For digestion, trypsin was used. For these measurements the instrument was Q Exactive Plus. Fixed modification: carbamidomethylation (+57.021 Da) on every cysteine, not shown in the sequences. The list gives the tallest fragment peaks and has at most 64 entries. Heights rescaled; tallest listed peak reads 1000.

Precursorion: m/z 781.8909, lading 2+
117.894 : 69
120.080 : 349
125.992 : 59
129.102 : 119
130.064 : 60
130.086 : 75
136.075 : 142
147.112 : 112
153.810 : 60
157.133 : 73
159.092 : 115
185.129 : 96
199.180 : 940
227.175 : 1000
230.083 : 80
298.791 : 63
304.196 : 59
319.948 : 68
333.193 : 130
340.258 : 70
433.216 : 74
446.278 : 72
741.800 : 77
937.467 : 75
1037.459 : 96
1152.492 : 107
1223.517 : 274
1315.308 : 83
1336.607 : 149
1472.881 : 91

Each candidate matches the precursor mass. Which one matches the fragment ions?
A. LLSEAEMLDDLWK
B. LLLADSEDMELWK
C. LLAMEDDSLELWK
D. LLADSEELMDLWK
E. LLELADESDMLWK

B
Count of matched b and y ions: 5 for A, 9 for B, 5 for C, 5 for D and 5 for E.

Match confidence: 0.99
Labelled peaks: 129.10: y1-H2O | 130.09: y1-NH3 | 147.11: y1 | 157.13: internal LA-CO | 159.09: imm(W) | 185.13: internal LA | 199.18: a2 | 227.18: b2 | 333.19: y2 | 340.26: b3 | 446.28: y3 | 1037.46: y8 | 1152.49: y9 | 1223.52: y10 | 1336.61: y11